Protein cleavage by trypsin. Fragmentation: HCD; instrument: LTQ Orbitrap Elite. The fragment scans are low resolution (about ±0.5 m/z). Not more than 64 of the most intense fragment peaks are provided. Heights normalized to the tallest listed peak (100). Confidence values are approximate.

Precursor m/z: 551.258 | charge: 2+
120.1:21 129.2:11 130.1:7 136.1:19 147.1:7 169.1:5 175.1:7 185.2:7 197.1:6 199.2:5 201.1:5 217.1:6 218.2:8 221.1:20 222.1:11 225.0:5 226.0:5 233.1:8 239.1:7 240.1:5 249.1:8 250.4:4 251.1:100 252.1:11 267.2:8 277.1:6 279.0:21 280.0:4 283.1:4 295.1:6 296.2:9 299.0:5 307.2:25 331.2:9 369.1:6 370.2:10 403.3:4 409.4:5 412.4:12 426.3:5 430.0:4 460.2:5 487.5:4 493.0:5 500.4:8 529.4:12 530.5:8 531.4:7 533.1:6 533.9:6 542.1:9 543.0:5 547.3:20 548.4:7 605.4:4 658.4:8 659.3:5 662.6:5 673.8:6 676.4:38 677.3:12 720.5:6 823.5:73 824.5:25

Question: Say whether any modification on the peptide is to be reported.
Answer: None to report.

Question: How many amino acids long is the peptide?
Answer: 9 residues long.

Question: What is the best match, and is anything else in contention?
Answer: DYFESELAK [very strong]

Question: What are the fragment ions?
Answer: {"251.1": "a2", "823.5": "y7", "676.4": "y6", "824.5": "y7 13C", "120.1": "F immonium", "279.0": "b2", "547.3": "y5", "136.1": "Y immonium", "677.3": "y6 13C", "412.4": "y7^2+", "129.2": "y1-H2O", "331.2": "y3", "658.4": "y6-H2O", "218.2": "y2", "548.4": "y5 13C", "147.1": "y1", "201.1": "y2-NH3"}

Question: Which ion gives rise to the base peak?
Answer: Ion: a2. m/z: 251.1. Corresponds to the first 2 residues (DY), charge 1+, minus CO.